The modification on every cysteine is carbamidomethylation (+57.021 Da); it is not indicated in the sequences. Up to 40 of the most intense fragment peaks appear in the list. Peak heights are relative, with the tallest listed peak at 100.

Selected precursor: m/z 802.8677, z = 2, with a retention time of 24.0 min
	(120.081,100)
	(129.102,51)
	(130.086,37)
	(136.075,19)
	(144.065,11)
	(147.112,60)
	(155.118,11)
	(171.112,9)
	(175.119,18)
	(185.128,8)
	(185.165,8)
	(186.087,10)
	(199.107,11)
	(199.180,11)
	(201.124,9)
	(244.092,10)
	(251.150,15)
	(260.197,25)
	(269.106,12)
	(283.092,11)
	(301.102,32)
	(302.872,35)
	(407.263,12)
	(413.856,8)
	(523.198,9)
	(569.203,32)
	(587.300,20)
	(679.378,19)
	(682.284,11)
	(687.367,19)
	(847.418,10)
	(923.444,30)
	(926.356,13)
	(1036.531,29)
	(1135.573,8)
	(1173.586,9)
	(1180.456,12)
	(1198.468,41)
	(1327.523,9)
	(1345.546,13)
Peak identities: Imm-F (120.081), y1-H2O (129.102), y1-NH3 (130.086), a1 (144.065), y1 (147.112), AN internal (186.087), HL internal (251.150), y2 (260.197), MH internal (269.106), b2-H2O (283.092), b2 (301.102), y3 (407.263), b4 (569.203), y10^2 (587.300), y6 (679.378), b5 (682.284), y8 (923.444), b7 (926.356), y9 (1036.531), y10 (1173.586), b10-H2O (1180.456), b10 (1198.468), b11-H2O (1327.523), b11 (1345.546)
Likeliest peptide: [Acetyl]-EEMHLEDSANFIK [0.80]
Measured neutral mass: 1603.721 Da

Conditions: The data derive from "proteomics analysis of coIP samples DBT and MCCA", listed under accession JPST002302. Sample source (organism): Mus musculus. The sample: genotype: wild type; treatment: IgG control pull-down. The digesting enzyme was trypsin. Acquisition details: instrument Q Exactive, fragmentation HCD.